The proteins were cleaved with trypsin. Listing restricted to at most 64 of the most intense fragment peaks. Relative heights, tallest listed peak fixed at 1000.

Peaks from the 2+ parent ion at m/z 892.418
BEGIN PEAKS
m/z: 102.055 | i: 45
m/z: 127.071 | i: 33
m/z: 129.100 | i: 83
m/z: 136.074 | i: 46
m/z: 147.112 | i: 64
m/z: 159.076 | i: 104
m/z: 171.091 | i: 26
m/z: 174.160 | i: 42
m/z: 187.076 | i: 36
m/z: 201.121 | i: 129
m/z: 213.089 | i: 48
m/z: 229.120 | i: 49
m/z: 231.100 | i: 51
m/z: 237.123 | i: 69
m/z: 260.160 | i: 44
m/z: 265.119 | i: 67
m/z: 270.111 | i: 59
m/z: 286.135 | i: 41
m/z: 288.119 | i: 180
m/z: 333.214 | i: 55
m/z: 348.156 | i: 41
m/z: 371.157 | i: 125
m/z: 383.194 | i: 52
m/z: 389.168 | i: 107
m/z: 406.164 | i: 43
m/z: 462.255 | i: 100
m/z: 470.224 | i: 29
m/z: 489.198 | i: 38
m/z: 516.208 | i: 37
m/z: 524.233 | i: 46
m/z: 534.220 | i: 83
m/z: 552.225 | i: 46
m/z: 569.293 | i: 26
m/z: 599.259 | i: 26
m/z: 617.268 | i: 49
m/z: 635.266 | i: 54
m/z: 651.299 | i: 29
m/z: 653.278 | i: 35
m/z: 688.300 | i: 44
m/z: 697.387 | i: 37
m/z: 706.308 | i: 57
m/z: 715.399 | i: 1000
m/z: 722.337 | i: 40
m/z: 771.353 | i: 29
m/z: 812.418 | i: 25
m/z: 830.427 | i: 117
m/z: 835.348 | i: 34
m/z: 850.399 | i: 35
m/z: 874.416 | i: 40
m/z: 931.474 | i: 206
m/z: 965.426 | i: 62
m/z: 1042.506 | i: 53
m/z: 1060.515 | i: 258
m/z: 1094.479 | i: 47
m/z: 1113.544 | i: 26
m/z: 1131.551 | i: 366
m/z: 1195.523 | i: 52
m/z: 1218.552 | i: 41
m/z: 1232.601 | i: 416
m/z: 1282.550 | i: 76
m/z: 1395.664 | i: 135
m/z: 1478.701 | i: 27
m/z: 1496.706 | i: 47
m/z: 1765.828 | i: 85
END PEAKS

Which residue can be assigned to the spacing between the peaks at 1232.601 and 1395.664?
That is a gap of 163.063, so it matches tyrosine (Y) (residue mass 163.063).

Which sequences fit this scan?
1) TGETYTAETDPGVESVK - high, 99%

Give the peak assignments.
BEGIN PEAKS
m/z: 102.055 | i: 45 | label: imm(E)
m/z: 127.071 | i: 33 | label: unassigned
m/z: 129.100 | i: 83 | label: unassigned
m/z: 136.074 | i: 46 | label: imm(Y)
m/z: 147.112 | i: 64 | label: y1
m/z: 159.076 | i: 104 | label: b2
m/z: 171.091 | i: 26 | label: unassigned
m/z: 174.160 | i: 42 | label: unassigned
m/z: 187.076 | i: 36 | label: unassigned
m/z: 201.121 | i: 129 | label: unassigned
m/z: 213.089 | i: 48 | label: internal DP
m/z: 229.120 | i: 49 | label: unassigned
m/z: 231.100 | i: 51 | label: internal ET
m/z: 237.123 | i: 69 | label: internal TY-CO
m/z: 260.160 | i: 44 | label: unassigned
m/z: 265.119 | i: 67 | label: internal TY
m/z: 270.111 | i: 59 | label: b3-H2O
m/z: 286.135 | i: 41 | label: unassigned
m/z: 288.119 | i: 180 | label: b3
m/z: 333.214 | i: 55 | label: y3
m/z: 348.156 | i: 41 | label: unassigned
m/z: 371.157 | i: 125 | label: b4-H2O
m/z: 383.194 | i: 52 | label: internal PGVE
m/z: 389.168 | i: 107 | label: b4
m/z: 406.164 | i: 43 | label: unassigned
m/z: 462.255 | i: 100 | label: y4
m/z: 470.224 | i: 29 | label: internal PGVES
m/z: 489.198 | i: 38 | label: unassigned
m/z: 516.208 | i: 37 | label: unassigned
m/z: 524.233 | i: 46 | label: a5
m/z: 534.220 | i: 83 | label: b5-H2O
m/z: 552.225 | i: 46 | label: b5
m/z: 569.293 | i: 26 | label: internal PGVESV
m/z: 599.259 | i: 26 | label: unassigned
m/z: 617.268 | i: 49 | label: unassigned
m/z: 635.266 | i: 54 | label: b6-H2O
m/z: 651.299 | i: 29 | label: unassigned
m/z: 653.278 | i: 35 | label: b6
m/z: 688.300 | i: 44 | label: unassigned
m/z: 697.387 | i: 37 | label: y7-H2O
m/z: 706.308 | i: 57 | label: b7-H2O
m/z: 715.399 | i: 1000 | label: y7
m/z: 722.337 | i: 40 | label: unassigned
m/z: 771.353 | i: 29 | label: unassigned
m/z: 812.418 | i: 25 | label: y8-H2O
m/z: 830.427 | i: 117 | label: y8
m/z: 835.348 | i: 34 | label: b8-H2O
m/z: 850.399 | i: 35 | label: unassigned
m/z: 874.416 | i: 40 | label: unassigned
m/z: 931.474 | i: 206 | label: y9
m/z: 965.426 | i: 62 | label: unassigned
m/z: 1042.506 | i: 53 | label: y10-H2O
m/z: 1060.515 | i: 258 | label: y10
m/z: 1094.479 | i: 47 | label: unassigned
m/z: 1113.544 | i: 26 | label: y11-H2O
m/z: 1131.551 | i: 366 | label: y11
m/z: 1195.523 | i: 52 | label: unassigned
m/z: 1218.552 | i: 41 | label: unassigned
m/z: 1232.601 | i: 416 | label: y12
m/z: 1282.550 | i: 76 | label: unassigned
m/z: 1395.664 | i: 135 | label: y13
m/z: 1478.701 | i: 27 | label: y14-H2O
m/z: 1496.706 | i: 47 | label: y14
m/z: 1765.828 | i: 85 | label: unassigned
END PEAKS
Looks chimeric with: DIGSESTEDQAM[Oxidation]EDIK/2 at m/z 892.38, with b2 229.120, y5 651.299, y6 722.337, y7 850.399, y8 965.426, y11 1282.550